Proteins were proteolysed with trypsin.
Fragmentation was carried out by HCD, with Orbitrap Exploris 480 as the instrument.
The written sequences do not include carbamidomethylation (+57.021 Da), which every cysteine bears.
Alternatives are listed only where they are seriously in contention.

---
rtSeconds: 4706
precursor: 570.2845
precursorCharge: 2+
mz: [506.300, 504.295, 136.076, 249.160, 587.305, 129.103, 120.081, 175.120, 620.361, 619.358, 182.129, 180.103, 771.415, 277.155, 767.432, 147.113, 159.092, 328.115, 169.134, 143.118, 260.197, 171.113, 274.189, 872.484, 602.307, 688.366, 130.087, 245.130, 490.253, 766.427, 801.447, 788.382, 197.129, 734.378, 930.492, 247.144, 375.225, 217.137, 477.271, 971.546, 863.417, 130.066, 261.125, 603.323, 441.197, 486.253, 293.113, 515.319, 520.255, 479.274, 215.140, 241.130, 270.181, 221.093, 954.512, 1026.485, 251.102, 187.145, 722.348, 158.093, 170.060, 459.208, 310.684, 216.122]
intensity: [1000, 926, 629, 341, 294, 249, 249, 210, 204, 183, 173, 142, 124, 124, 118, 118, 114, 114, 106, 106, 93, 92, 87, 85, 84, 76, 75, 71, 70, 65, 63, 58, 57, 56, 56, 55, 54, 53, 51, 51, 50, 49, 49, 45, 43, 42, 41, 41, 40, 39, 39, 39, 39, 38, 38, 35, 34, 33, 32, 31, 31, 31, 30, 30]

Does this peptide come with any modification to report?
Yes. Mods: deamidation on N6.

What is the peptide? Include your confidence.
LYEFPN[+0.9840]DLK
Reliability: 99%
Alternative assignments: none found

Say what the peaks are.
147.11	y1
260.20	y2
375.23	y3
490.25	y4
587.31	y5
734.38	y6
863.42	y7
1026.49	y8
277.16	b2
129.10	y1-H2O
130.09	y1-NH3
249.16	a2
328.12	internal-PN[+0.9840]D
441.20	internal-PN[+0.9840]DL
120.08	imm. F
136.08	imm. Y

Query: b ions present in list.
b2.